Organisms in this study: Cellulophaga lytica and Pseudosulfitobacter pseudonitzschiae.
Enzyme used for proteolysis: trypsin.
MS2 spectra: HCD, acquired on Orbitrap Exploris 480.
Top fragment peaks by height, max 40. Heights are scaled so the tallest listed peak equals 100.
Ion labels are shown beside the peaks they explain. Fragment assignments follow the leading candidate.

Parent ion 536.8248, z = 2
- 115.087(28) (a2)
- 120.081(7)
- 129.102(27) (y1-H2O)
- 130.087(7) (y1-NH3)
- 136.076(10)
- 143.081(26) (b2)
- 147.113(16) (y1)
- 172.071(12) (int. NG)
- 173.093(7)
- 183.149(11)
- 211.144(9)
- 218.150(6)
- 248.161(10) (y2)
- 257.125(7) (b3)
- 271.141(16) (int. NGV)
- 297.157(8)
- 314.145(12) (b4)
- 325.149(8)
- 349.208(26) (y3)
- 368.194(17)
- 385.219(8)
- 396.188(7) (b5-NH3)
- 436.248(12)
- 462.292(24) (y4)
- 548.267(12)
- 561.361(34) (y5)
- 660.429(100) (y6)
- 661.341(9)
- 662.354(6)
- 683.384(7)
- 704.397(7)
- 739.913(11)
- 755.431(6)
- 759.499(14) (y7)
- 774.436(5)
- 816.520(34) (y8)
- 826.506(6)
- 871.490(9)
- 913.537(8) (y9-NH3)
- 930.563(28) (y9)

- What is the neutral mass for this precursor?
  By the relation M = (m/z − 1.00728) × 2, M is 1071.635 Da.

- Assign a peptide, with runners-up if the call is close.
  AANGVVVITTK
Estimated probability: 99%

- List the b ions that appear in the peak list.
  b2, b3 and b4.